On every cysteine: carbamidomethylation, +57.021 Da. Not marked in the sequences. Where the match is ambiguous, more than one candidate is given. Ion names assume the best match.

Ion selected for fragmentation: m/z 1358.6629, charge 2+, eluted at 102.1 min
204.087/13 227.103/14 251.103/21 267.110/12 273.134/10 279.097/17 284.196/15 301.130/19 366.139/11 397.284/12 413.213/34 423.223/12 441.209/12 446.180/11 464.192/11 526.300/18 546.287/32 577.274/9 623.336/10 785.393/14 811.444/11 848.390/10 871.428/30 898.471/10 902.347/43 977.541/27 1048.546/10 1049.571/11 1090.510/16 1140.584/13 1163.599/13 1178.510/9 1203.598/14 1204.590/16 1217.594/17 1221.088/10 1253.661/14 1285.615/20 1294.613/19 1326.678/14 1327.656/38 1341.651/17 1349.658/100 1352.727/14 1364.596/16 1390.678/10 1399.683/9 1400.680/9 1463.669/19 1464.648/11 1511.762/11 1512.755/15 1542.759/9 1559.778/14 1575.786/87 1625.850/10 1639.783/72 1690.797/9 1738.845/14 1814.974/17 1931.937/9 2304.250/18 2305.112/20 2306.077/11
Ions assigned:
* 413.213 = y3
* 526.300 = y4
* 785.393 = y6
* 898.471 = y7
* 902.347 = b7
* 1140.584 = y9
* 1178.510 = b9
* 1221.088 = b20 2+
* 1253.661 = y10
* 1285.615 = b21 2+
* 1349.658 = precursor-H2O 2+
* 1352.727 = y11
* 1364.596 = b11
* 1463.669 = b12
* 1512.755 = b13-CH4SO
* 1690.797 = b14
* 1814.974 = y15
* 1931.937 = b16
Best candidate: (+26.02)-RM(+15.99)PCAEDYLSVVLNQLCVLHEK
Confidence: medium, 70%
Lower-ranked matches: none close
Neutral mass: 2715.311 Da

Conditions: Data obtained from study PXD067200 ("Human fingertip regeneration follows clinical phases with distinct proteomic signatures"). Source organism: Homo sapiens. Sample details: material: wound fluid; clinical group: fingertip amputation wound; treatment: silicone finger cap. Peptides were produced with trypsin as the protease. The instrument was Q Exactive HF.